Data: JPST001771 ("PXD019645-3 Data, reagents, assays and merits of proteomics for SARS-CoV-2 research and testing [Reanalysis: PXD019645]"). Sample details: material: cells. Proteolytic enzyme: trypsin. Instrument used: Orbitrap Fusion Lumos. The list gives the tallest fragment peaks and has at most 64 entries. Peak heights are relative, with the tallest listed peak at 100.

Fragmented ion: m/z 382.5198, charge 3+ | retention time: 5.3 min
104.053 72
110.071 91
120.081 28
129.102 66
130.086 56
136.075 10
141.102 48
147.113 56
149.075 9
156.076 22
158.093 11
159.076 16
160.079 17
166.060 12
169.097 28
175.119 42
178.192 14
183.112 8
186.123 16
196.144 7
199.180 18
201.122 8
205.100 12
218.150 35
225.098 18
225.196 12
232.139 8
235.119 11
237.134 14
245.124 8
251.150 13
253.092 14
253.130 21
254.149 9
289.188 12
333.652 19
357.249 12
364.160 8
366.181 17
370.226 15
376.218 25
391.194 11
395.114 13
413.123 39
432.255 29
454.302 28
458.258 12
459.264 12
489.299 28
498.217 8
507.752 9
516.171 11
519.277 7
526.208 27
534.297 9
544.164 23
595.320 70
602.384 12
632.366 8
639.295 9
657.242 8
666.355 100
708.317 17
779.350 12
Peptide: MC(+57.02)DHLISAAK - 0.99
PTMs: carbamidomethylation on C2 | Formula: C47H80N14O15S2 | Calculated mass: 1144.5369 Da | Mass error: +0.6 ppm | Share of listed intensity explained: 41% | Backbone bonds with an ion: 8 of 9 | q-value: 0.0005 | Measured neutral mass: 1144.538 Da | Order not fixed by the main ion series: C2-D3
Peak assignments:
- 104.053: imm M
- 110.071: imm H
- 129.102: y1-H2O+
- 130.086: y1-NH3+
- 147.113: y1+
- 201.122: y2-NH3+
- 218.150: y2+
- 289.188: y3+
- 370.226: y7++
- 376.218: y4+
- 413.123: int(C(+57.02)DH)
- 489.299: y5+
- 507.752: y9++
- 516.171: a4+
- 526.208: int(C(+57.02)DHL)
- 544.164: b4+
- 602.384: y6+
- 657.242: b5+